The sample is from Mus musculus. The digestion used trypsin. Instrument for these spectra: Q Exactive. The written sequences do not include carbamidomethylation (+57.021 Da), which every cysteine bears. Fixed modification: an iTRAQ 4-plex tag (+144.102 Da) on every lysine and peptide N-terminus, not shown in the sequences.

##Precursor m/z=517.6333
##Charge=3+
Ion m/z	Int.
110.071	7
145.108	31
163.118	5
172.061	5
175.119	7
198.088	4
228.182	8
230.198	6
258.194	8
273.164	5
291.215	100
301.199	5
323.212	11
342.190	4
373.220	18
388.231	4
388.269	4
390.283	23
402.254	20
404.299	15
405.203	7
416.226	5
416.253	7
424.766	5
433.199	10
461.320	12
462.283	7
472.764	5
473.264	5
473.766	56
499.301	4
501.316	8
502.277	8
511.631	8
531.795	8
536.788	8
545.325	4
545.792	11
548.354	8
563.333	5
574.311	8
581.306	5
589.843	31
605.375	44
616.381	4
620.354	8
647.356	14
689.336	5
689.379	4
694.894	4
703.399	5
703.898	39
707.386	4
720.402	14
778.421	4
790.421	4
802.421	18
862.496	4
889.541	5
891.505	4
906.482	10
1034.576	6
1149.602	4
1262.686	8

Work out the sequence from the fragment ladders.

The uncharged mass of the precursor at m/z 517.6333 (3+) is 1549.878 Da.

From a start of water plus a proton (19.018), the y ions read from the C-terminal end:
y1 291.215: +272.197 = K(+144.10)
y2 390.283: +99.068 = V
y3 461.320: +71.037 = A
y4 548.354: +87.034 = S
y5 605.375: +57.021 = G
y6 720.402: +115.027 = D
y7 906.482: +186.080 = W
Going from the last y ion to the whole peptide (MH+): 644.40 = unidentified residues

b ions: N-terminus first, starting mass one proton (1.007):
b1 258.194: +257.187 = L/I with the terminal +144.10
b2 373.220: +115.026 = D

b 373.220 plus y 906.482 differs from the neutral mass plus two protons by 272.19 = K(+144.10)

Sequence matched: IDKWDGSAVK (theoretical mass 1549.883 Da). These steps cannot tell L from I.

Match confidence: 0.99
Fragment matches: {"291.215": "y1", "473.766": "b5 2+", "605.375": "y5", "589.843": "y8 2+", "145.108": "intact tag", "390.283": "y2", "373.220": "b2", "647.356": "y9 2+", "720.402": "y6", "461.320": "y3", "323.212": "b3 2+", "545.792": "b7 2+", "906.482": "y7", "574.311": "internal-DKW", "548.354": "y4", "536.788": "b7-H2O 2+", "258.194": "b1", "502.277": "b6 2+", "511.631": "precursor-H2O 3+", "416.253": "b4 2+", "230.198": "a1", "581.306": "b8 2+", "689.336": "internal-DKWD", "388.231": "internal-DK"}